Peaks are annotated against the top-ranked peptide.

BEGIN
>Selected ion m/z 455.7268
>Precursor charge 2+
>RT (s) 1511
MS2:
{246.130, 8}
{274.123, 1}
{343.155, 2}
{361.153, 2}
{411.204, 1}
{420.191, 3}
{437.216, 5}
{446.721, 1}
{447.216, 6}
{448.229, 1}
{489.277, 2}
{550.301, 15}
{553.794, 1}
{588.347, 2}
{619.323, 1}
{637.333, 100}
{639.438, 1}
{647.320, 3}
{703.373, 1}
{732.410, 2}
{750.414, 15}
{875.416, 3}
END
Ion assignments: y3 437.216, y4 550.301, y5 637.333, y6 750.414, b2 274.123, b3 361.153, y3-NH3 420.191, y5-H2O 619.323, y6-H2O 732.410, a2 246.130, parent-H2O(2+) 446.721, parent-NH3(2+) 447.216
Leading candidate: C[Carbamidomethyl]LSIFDR - 0.99
Elemental formula: C39H63N11O12S | Monoisotopic mass: 909.4378 Da | Bond coverage: 4 of 6 | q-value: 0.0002 | Observed mass: 909.439 Da | Cleavage: one end was not made by the enzyme | Order not fixed by the main ion series: F5-R7

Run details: Material from Phytophthora nicotianae was analysed. Experimental condition: material: zoospore flagella membrane fraction; time: zoospore stage; medium: V8 liquid medium, then 2% water agar for 7 days, zoospores released in water; extract: membrane-enriched (Mem-PER), SDS-PAGE gel band in-gel tryptic digest. The protease here was trypsin. Instrument used: timsTOF Pro.